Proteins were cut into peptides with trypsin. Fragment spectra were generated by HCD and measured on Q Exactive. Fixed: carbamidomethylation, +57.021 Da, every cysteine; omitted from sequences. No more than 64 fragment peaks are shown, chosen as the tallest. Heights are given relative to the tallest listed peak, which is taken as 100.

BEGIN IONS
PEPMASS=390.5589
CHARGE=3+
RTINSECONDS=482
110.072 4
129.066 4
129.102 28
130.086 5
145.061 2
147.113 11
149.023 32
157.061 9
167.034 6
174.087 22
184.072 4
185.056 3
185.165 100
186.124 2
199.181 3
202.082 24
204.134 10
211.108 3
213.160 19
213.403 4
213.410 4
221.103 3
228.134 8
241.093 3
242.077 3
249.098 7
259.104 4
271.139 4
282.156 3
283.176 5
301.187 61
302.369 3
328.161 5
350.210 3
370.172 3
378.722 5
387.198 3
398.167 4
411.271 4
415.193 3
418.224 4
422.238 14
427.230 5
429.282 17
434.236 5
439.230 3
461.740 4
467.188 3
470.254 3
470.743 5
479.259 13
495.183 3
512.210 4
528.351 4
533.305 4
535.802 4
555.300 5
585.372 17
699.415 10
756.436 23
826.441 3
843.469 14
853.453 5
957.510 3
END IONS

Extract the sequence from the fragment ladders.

From precursor m/z 390.5589 and charge 3+, the neutral mass comes to 1168.655 Da.

With water plus a proton (19.018) as the starting point, the y ladder from the C-terminus reads:
y1 147.113: +128.095 = K
y2 204.134: +57.021 = G
y3 301.187: +97.053 = P
y4 429.282: +128.095 = K
y5 528.351: +99.069 = V
y6 585.372: +57.021 = G
y7 699.415: +114.043 = N
y8 756.436: +57.021 = G
y9 843.469: +87.033 = S
y10 957.510: +114.041 = N
Last y ion to whole peptide (MH+): 212.15 = possibly L/I + V

These steps get as far as [gap 212.15]NSGNGVKPGK, leaving the gaps open.

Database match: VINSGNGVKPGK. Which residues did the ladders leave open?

212.15 = VI (calculated 212.152)
Calculated mass 1168.656 Da; observed 1168.655 Da.

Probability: 99%
Assignments: 147.113 y1, 204.134 y2, 301.187 y3, 429.282 y4, 528.351 y5, 585.372 y6, 699.415 y7, 350.210 y7++, 756.436 y8, 378.722 y8++, 843.469 y9, 422.238 y9++, 957.510 y10, 479.259 y10++, 535.802 y11++, 213.160 b2, 129.102 y1-H2O, 130.086 y1-NH3, 186.124 y2-H2O, 283.176 y3-H2O, 411.271 y4-H2O, 826.441 y9-NH3, 470.254 y10-H2O++, 470.743 y10-NH3++, 185.165 a2, 145.061 internal-SG, 174.087 internal-NS-CO, 184.072 internal-NS-H2O, 202.082 internal-NS, 228.134 internal-IN, 241.093 internal-NSG-H2O, 259.104 internal-NSG, 271.139 internal-NGV, 328.161 internal-GNGV